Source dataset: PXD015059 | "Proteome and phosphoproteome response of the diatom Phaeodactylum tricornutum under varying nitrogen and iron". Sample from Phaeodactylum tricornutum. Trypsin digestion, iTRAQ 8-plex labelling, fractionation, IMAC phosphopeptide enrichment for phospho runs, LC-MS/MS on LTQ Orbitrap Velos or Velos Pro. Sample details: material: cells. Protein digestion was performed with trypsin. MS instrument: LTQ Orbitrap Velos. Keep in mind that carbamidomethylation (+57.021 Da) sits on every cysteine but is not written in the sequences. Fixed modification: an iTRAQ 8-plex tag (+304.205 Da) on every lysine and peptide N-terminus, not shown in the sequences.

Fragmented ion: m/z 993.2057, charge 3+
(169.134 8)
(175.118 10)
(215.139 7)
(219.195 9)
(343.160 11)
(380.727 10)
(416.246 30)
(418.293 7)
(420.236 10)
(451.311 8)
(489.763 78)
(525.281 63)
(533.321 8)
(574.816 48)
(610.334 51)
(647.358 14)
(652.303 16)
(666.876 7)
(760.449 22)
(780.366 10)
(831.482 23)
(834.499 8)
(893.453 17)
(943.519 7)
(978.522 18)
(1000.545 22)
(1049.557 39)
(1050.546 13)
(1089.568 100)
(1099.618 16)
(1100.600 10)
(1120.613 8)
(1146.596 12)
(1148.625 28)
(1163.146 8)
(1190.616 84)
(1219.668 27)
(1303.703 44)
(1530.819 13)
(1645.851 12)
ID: DINIAM(ox)AVAIDGGLITPVLQYANER (near certain, 99%)
Modifications: oxidation on M6; Molecular formula: C124[13C]7H217N34[15N]O41S; Matched intensity: 57%; Bond coverage: 18 of 24; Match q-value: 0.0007; Neutral mass: 2976.595 Da; Residues the ladder does not order: G12-L14, P17-V18, Y21-E24
Fragment ions: 175.118: y1 | 652.303: y5 | 780.366: y6 | 893.453: y7 | 1089.568: y9 | 1190.616: y10 | 1303.703: y11 | 1530.819: y14 | 1645.851: y15 | 1000.545: y19++ | 420.236: b1 | 533.321: b2 | 647.358: b3 | 760.449: b4 | 831.482: b5 | 978.522: b6 | 1049.557: b7 | 1148.625: b8 | 1219.668: b9 | 215.139: int. IT | 343.160: int. IDGG